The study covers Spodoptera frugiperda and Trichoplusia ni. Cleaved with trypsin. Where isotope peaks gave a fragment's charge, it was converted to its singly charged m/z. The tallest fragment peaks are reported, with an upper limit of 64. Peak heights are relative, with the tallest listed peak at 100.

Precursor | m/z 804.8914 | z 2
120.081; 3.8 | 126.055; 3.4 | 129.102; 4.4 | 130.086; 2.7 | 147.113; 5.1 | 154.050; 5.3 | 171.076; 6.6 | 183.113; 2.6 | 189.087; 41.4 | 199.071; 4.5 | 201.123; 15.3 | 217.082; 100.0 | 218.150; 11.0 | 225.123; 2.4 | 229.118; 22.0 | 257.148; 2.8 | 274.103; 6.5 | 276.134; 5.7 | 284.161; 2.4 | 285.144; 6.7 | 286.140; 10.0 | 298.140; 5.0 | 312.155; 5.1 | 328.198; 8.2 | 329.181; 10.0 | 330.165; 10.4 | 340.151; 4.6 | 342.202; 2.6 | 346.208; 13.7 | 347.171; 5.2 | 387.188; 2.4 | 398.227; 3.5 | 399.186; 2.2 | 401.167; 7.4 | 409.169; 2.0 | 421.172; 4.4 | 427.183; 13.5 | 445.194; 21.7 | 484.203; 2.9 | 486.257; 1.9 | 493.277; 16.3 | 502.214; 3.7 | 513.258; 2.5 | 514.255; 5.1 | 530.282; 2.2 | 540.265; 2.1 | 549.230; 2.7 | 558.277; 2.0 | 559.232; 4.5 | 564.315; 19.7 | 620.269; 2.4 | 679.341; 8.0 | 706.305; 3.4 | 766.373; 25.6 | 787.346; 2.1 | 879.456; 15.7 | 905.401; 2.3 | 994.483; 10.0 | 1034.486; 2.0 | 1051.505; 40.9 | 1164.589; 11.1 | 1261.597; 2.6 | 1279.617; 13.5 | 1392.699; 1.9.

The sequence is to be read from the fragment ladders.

The precursor is at m/z 804.8914, its charge is 2+, and its neutral mass is 1607.768 Da.

y ions in order from the C-terminus, measured from water plus a proton (19.018):
y1 147.113: +128.095 = K
y2 218.150: +71.037 = A
y3 346.208: +128.058 = Q
y4 493.277: +147.069 = F
y5 564.315: +71.038 = A
y6 679.341: +115.026 = D
y7 766.373: +87.032 = S
y8 879.456: +113.083 = L/I
y9 994.483: +115.027 = D
y10 1051.505: +57.022 = G
y11 1164.589: +113.084 = L/I
y12 1279.617: +115.028 = D
y13 1392.699: +113.082 = L/I
Intact peptide (MH+) less the final y ion: 216.08 = a mass that would fit D + T, or E + S

b ladder from the N-terminus, baseline proton = 1.007:
b2 217.082: +216.075 = a mass that would fit D + T, or E + S
b3 330.165: +113.083 = L/I
b4 445.194: +115.029 = D
b5 558.277: +113.083 = L/I

These singly charged ions give only part of the sequence: <gap 216.075>LDLGDLSDAFQAK. L is written for L/I.

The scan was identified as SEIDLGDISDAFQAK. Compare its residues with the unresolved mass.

216.075: SE, 216.075 by calculation
Peptide mass: 1607.768 Da (calculated).

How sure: 0.99
Fragment ions:
120.081 → F immonium
129.102 → y1-H2O
130.086 → y1-NH3
147.113 → y1
189.087 → a2
199.071 → b2-H2O
201.123 → y2-NH3
217.082 → b2
218.150 → y2
229.118 → ID internal
274.103 → SDA internal
276.134 → FQ internal
286.140 → DLG internal
312.155 → b3-H2O
328.198 → y3-H2O
329.181 → y3-NH3
330.165 → b3
342.202 → IDL internal
346.208 → y3
347.171 → AFQ internal
387.188 → ISDA internal
401.167 → DLGD internal
421.172 → SDAF internal
427.183 → b4-H2O
445.194 → b4
493.277 → y4
530.282 → a5
540.265 → b5-H2O
558.277 → b5
564.315 → y5
679.341 → y6
766.373 → y7
879.456 → y8
994.483 → y9
1034.486 → y10-NH3
1051.505 → y10
1164.589 → y11
1261.597 → y12-H2O
1279.617 → y12
1392.699 → y13